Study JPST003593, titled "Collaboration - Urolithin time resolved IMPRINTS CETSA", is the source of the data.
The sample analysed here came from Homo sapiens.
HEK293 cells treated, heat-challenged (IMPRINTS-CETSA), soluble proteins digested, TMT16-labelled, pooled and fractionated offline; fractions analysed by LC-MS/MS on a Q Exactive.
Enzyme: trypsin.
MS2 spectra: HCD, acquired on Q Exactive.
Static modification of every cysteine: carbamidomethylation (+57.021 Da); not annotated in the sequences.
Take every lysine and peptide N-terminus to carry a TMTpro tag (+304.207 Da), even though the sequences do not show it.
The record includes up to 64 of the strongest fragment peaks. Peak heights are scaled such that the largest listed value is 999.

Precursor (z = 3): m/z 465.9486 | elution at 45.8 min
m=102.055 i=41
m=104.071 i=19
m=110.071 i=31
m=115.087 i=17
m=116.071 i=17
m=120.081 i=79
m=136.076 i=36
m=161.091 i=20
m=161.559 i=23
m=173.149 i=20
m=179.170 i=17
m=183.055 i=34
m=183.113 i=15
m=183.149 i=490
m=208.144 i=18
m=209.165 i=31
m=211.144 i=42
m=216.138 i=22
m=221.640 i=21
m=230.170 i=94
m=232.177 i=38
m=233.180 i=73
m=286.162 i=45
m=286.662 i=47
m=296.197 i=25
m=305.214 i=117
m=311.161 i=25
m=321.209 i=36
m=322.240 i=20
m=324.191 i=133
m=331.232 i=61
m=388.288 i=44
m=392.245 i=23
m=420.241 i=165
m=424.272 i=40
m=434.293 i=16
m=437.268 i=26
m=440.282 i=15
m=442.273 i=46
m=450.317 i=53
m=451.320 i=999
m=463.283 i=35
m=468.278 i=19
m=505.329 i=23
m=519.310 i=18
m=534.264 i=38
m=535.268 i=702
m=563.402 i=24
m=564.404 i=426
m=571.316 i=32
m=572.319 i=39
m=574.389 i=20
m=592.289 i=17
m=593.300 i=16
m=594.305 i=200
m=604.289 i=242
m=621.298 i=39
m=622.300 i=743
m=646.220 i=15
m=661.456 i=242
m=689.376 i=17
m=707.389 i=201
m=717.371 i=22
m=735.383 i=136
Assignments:
451.320,y1
564.404,y2
661.456,y3
331.232,y3²⁺
420.241,b1
535.268,b2
622.300,b3
735.383,b4
434.293,y1-NH3
604.289,b3-H2O
717.371,b4-H2O
392.245,a1
594.305,a3
707.389,a4
183.149,internal LP-CO
211.144,internal LP
305.214,tag ion
Top candidate: DDSLPIK
Confidence: 0.98
Other possibilities: none
Monoisotopic mass: 1394.8266 Da; Precursor mass error: -1.9 ppm; Explained intensity: 75%; Bond coverage: 6 of 6; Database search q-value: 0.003; Source protein: CD2-associated protein (CD2AP, Q9Y5K6); Position in protein: 65-71; Species: Homo sapiens; Order not fixed by the main ion series: none